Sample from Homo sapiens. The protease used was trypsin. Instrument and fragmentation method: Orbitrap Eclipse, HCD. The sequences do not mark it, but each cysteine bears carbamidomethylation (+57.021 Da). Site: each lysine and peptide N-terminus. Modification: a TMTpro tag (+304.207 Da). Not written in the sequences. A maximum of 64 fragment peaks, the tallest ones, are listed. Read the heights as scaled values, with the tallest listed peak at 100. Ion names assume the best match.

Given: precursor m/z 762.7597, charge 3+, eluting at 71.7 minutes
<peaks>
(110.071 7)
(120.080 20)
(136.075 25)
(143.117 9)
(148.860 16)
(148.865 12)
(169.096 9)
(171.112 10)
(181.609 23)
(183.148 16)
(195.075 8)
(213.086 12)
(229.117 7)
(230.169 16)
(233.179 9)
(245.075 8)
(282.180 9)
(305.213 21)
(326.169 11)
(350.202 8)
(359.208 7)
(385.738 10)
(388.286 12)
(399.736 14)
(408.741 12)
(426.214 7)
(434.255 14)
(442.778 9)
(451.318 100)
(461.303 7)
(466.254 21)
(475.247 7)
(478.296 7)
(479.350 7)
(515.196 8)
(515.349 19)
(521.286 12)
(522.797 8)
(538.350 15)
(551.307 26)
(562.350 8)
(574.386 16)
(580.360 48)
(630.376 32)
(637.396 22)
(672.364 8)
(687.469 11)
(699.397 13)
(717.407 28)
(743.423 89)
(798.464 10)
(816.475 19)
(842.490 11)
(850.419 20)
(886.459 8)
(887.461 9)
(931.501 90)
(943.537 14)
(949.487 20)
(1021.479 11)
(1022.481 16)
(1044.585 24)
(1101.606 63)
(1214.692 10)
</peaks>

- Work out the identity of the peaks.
  imm(Y) at 136.075; int(LG-CO) at 143.117; int(LG) at 171.112; int(LD) at 229.117; whole tag at 305.213; y(1)+ at 451.318; b(2)+ at 515.349; y(2)-H2O+ at 562.350; y(2)+ at 580.360; b(3)+ at 630.376; b(4)-H2O+ at 699.397; b(4)+ at 717.407; y(3)+ at 743.423; b(5)-H2O+ at 798.464; b(5)+ at 816.475; y(4)+ at 842.490; y(13)++ at 886.459; b(6)+ at 931.501; y(5)+ at 943.537; b(7)+ at 1044.585; b(8)+ at 1101.606; b(9)+ at 1214.692

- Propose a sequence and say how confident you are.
  PLDSVDLGLETVYEK, probability 99%

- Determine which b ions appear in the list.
  b2, b3, b4, b5, b6, b7, b8 and b9.